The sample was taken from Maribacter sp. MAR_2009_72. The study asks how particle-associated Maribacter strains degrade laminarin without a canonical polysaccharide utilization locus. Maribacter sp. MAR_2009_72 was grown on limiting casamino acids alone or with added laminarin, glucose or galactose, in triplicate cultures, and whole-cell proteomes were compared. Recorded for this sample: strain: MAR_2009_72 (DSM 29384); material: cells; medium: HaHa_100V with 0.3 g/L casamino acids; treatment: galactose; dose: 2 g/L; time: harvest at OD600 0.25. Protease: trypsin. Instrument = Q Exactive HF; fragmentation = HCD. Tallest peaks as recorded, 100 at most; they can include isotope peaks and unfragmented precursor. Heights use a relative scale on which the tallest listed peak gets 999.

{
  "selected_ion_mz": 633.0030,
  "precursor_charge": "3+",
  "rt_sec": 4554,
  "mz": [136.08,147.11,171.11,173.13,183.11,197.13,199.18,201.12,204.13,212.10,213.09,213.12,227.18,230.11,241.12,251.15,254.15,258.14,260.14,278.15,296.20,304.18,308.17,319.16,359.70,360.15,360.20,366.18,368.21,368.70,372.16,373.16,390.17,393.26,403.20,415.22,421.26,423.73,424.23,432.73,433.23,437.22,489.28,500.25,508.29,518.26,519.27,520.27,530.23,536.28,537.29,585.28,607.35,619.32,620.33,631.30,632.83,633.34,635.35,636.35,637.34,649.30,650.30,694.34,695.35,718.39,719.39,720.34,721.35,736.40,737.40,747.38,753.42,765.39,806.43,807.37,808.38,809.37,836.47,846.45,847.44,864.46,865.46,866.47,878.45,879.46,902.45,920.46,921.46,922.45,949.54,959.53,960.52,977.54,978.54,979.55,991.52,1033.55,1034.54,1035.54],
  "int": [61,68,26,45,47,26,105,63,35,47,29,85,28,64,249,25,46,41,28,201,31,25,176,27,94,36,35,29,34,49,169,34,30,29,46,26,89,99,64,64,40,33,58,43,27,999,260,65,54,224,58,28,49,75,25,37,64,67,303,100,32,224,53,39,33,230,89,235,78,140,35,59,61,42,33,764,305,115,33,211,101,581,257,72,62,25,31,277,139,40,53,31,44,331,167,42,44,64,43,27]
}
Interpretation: VAHIDVTQLLSAMPE[Methyl]MK
Estimated confidence: 90%
PTMs: methylation on E15 | Molecular formula: C83H141N21O25S2 | Share of listed intensity explained: 85% | Observed mass: 1895.987 Da | Order not shown by the fragments: V1-A2, I4-D5, P14-E15
Ion assignments: y1 = 147.11 | b2 = 171.11 | internal VT-CO = 173.13 | internal VT-H2O = 183.11 | internal LL-CO = 199.18 | internal VT = 201.12 | internal TQ-H2O = 212.10 | internal PE[Methyl]-CO = 213.12 | internal LL = 227.18 | internal TQ = 230.11 | internal PE[Methyl] = 241.12 | internal HI = 251.15 | y2-H2O = 260.14 | y2 = 278.15 | b3 = 308.17 | b7-H2O^2 = 359.70 | b7-H2O^2 13C = 360.20 | internal HID = 366.18 | b7^2 = 368.70 | internal MPE[Methyl] = 372.16 | internal MPE[Methyl] 13C = 373.16 | y3-H2O = 403.20 | b8-H2O^2 = 423.73 | b8-H2O^2 13C = 424.23 | b8^2 = 432.73 | b8^2 13C = 433.23 | internal AHID = 437.22 | b9^2 = 489.28 | y4-H2O = 500.25 | a5 = 508.29 | y4 = 518.26 | y4 13C = 519.27 | y4 13C2 = 520.27 | b5 = 536.28 | b5 13C = 537.29 | y5-H2O = 631.30 | b6 = 635.35 | b6 13C = 636.35 | y5 = 649.30 | b7-H2O = 718.39 | b7-H2O 13C = 719.39 | y6 = 720.34 | y6 13C = 721.35 | b7 = 736.40 | b7 13C = 737.40 | y7 = 807.37 | y7 13C = 808.38 | y7 13C2 = 809.37 | a8 = 836.47 | b8-H2O = 846.45 | b8-H2O 13C = 847.44 | b8 = 864.46 | b8 13C = 865.46 | b8 13C2 = 866.47 | y8-H2O = 902.45 | y8 = 920.46 | y8 13C = 921.46 | a9 = 949.54 | b9-H2O = 959.53 | b9-NH3 = 960.52 | b9 = 977.54 | b9 13C = 978.54 | b9 13C2 = 979.55 | y9 = 1033.55